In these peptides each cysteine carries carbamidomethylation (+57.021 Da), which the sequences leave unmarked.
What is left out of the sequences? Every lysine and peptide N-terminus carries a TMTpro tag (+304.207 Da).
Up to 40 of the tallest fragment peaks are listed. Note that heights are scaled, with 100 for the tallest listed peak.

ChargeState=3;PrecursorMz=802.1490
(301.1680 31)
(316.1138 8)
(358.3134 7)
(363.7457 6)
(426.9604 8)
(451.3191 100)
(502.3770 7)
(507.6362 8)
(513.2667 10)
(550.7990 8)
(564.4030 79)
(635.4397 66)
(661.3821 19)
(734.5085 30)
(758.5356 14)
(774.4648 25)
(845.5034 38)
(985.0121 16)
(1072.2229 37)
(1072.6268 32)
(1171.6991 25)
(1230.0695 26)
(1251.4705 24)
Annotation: y1 +K (451.32), y2 +L (564.40), y3 +A (635.44), y4 +V (734.51), b4 (661.38), b5 +I (774.46), b6 +A (845.50), b9 +GGL (1072.63), b10 +V (1171.70), internal DAE (316.11)
Shortlist:
- DVAAIAGGLVDAEALVALK: near certain, 99%
Elemental formula: C96[13C]14H188N22[15N]4O32 | Calculated monoisotopic mass: 2403.4234 Da | Error: +0.7 ppm | Explained intensity: 68% | Backbone bonds with an ion: 9 of 18 | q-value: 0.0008 | Measured neutral mass: 2403.425 Da

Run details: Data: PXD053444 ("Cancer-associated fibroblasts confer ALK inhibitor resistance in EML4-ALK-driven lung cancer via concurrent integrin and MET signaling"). Organism of origin: Homo sapiens. Recorded for this sample: run type: fraction series; extract: whole proteome (no phospho-enrichment); tmt channels: vehicle (DMSO) or ALK inhibitor (AL1), monoculture or coculture with fibroblasts, 4 replicates each; fraction: 18. Cleaved with trypsin. The peptides were measured on Q Exactive.